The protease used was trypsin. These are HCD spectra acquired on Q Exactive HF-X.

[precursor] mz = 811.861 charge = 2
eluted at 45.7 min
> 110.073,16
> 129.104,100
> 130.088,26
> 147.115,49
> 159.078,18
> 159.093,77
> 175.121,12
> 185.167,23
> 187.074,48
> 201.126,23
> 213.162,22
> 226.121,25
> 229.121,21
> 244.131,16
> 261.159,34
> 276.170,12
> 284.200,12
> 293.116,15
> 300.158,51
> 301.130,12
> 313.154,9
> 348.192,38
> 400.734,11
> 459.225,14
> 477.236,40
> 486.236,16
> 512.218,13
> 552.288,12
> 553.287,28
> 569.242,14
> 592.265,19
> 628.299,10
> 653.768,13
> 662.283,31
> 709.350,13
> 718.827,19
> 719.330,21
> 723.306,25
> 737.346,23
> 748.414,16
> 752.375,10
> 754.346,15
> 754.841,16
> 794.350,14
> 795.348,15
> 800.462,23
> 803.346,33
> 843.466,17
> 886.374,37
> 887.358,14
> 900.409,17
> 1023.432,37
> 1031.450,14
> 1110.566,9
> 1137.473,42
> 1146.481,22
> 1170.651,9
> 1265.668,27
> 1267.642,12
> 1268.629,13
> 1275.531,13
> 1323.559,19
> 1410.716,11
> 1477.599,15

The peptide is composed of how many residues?
It contains 13 residues.

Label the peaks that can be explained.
[(110.073, "imm H"), (129.104, "y(1)-H2O+"), (130.088, "y(1)-NH3+"), (147.115, "y(1)+"), (159.078, "a(2)+"), (159.093, "imm W"), (187.074, "b(2)+"), (244.131, "y(2)-NH3+"), (261.159, "y(2)+"), (300.158, "b(3)+"), (301.130, "internal WN"), (348.192, "y(3)+"), (459.225, "y(4)-H2O+"), (477.236, "y(4)+"), (486.236, "b(4)+"), (512.218, "y(8)++"), (569.242, "y(9)++"), (592.265, "y(5)+"), (653.768, "y(10)-NH3++"), (662.283, "y(10)++"), (709.350, "a(6)+"), (718.827, "y(11)++"), (719.330, "b(6)-H2O+"), (723.306, "y(6)+"), (737.346, "b(6)+"), (754.346, "y(12)++"), (754.841, "y(12)++ 13C"), (803.346, "parent-NH3++"), (886.374, "y(7)+"), (900.409, "b(7)+"), (1023.432, "y(8)+"), (1031.450, "b(8)+"), (1137.473, "y(9)+"), (1146.481, "b(9)+"), (1275.531, "b(10)+"), (1323.559, "y(10)+")]

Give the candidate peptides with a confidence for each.
DALWNHYMDESNK, probability 99%

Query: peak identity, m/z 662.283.
m/z 662.283 is y(10)++: the last 10 residues (WNHYMDESNK), charge 2+.

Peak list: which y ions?
y1, y2, y3, y4, y5, y6, y7, y8, y9, y10, y11 and y12.

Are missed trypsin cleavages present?
None were missed.